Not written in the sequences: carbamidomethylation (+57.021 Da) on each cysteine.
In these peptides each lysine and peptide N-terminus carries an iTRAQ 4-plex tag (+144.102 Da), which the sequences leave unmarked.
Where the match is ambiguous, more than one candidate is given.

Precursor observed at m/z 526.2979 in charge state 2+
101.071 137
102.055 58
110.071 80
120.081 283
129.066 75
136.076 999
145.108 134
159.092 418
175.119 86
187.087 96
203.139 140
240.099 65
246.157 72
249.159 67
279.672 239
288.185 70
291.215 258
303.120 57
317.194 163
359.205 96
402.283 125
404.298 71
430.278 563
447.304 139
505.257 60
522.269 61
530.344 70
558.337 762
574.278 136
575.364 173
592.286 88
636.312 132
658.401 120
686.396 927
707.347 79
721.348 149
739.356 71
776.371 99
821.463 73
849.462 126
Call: TALQQYLA [98%]
Mods: only the fixed ones
Formula: C45[13C]3H78N11[15N]O14
Calculated mass: 1050.5831 Da
Precursor error: -1.8 ppm
Share of listed intensity explained: 58%
Cleavages seen: 6 of 7
Protein: Armadillo repeat-containing protein 8 (Armc8, Q9DBR3)
Protein's organism: Mus musculus
Precursor neutral mass: 1050.581 Da
Order not shown by the fragments: L7-A8
Annotated peaks: {"imm. Q": 101.071, "imm. Y": 136.076, "cleaved tag": 145.108, "y2": 203.139, "b1": 246.157, "b2": 317.194, "a3": 402.283, "b3": 430.278, "a4": 530.344, "b4": 558.337, "a5": 658.401, "b5": 686.396, "a6": 821.463, "b6": 849.462}

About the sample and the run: The sample was obtained from Mus musculus. Conditions of this sample: material: sperm; itraq mix: Cmtm4 knockout and wild type. Digestion of the proteins employed trypsin. Spectrometer: Q Exactive.